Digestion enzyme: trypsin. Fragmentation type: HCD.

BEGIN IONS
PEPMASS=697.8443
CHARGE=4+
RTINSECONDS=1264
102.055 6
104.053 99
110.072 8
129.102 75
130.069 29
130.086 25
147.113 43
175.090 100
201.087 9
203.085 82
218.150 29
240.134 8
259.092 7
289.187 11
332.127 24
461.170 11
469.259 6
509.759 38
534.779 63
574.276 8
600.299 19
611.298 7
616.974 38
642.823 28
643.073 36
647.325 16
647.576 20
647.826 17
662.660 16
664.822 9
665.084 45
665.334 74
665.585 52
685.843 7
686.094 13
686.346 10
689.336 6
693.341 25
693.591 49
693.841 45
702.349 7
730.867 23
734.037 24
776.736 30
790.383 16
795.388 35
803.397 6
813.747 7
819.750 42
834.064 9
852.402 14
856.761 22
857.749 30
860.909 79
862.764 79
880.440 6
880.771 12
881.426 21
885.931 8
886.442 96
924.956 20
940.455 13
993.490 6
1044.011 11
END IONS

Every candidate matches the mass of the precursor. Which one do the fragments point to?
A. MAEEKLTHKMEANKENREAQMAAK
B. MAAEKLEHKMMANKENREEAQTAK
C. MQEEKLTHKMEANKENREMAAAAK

Option A. Count of matched b and y ions: 32 for A, 9 for B and 9 for C.

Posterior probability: 0.99
Labelled peaks:
Imm-E 102.055
Imm-M 104.053
Imm-H 110.072
y1-H2O+ 129.102
y1-NH3+ 130.086
y1+ 147.113
a2+ 175.090
int. AE 201.087
b2+ 203.085
y2+ 218.150
int. EE 259.092
y3+ 289.187
b3+ 332.127
b4+ 461.170
y9++ 509.759
b9++ 534.779
y10++ 574.276
b10++ 600.299
y16+++ 616.974
y22++++ 647.325
y22++++ M+1 647.576
y22++++ M+2 647.826
y17+++ 662.660
b11++ 664.822
y23++++ 665.084
y23++++ M+1 665.334
y23++++ M+2 665.585
y12-H2O++ 686.346
prec-H2O++++ 693.341
prec-NH3++++ 693.591
prec-NH3++++ M+1 693.841
b6+ 702.349
y13++ 730.867
y19+++ 734.037
y20+++ 776.736
b20+++ 790.383
y14++ 795.388
b7+ 803.397
y21+++ 819.750
b21+++ 834.064
y15-NH3++ 852.402
b22+++ 857.749
y15++ 860.909
y22+++ 862.764
b23+++ 881.426
b15++ 885.931
y23+++ 886.442
y16++ 924.956
b8+ 940.455
y17++ 993.490
y18++ 1044.011